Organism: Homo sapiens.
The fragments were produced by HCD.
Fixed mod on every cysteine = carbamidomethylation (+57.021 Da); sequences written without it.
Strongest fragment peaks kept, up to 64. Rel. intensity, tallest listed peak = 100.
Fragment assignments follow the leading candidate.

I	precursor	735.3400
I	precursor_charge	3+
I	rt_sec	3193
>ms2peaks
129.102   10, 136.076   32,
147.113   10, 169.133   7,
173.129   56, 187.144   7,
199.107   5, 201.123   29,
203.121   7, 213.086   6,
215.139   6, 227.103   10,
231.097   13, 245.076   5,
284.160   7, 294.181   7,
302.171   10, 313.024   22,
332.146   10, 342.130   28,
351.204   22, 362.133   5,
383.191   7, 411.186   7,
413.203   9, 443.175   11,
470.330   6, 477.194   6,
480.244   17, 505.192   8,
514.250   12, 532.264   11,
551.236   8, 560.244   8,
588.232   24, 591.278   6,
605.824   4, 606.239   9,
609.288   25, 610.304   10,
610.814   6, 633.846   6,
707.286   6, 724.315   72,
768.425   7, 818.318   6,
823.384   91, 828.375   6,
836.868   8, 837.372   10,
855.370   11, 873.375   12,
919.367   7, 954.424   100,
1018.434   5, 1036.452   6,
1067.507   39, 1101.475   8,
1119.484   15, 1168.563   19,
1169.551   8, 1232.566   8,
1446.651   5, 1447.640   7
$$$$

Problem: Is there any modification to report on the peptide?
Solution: The answer is no.

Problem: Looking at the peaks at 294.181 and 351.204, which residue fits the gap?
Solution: The spacing of 57.023 matches glycine (G), whose residue mass is 57.021.

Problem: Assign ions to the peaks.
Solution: 147.11 (y1); 294.18 (y2); 351.20 (y3); 480.24 (y4); 609.29 (y5); 724.32 (y6); 823.38 (y7); 954.42 (y8); 1067.51 (y9); 1168.56 (y10); 1446.65 (y12); 836.87 (y14^2+); 201.12 (b2); 302.17 (b3); 532.26 (b5); 873.38 (b8); 1036.45 (b9); 129.10 (y1-H2O); 591.28 (y5-H2O); 707.29 (y6-NH3); 284.16 (b3-H2O); 413.20 (b4-H2O); 514.25 (b5-H2O); 855.37 (b8-H2O); 1018.43 (b9-H2O); 1119.48 (b10-H2O); 1232.57 (b11-H2O); 173.13 (a2); 187.14 (int LT-CO); 199.11 (int TP); 213.09 (int TE-H2O); 215.14 (int LT); 227.10 (int PE); 231.10 (int TE); 245.08 (int ED); 332.15 (int TET); 342.13 (int PED); 443.18 (int TPED); 505.19 (int PEDY); 606.24 (int PEDYT); 136.08 (immonium Y); 837.37 (y14^2+ isotope)

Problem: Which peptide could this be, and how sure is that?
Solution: SLTETPEDYTLMVDEEGFK
Reliability: 0.99

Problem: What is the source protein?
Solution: Cytosolic arginine sensor for mTORC1 subunit 1 (CASTOR1, Q8WTX7), residues 43 to 61.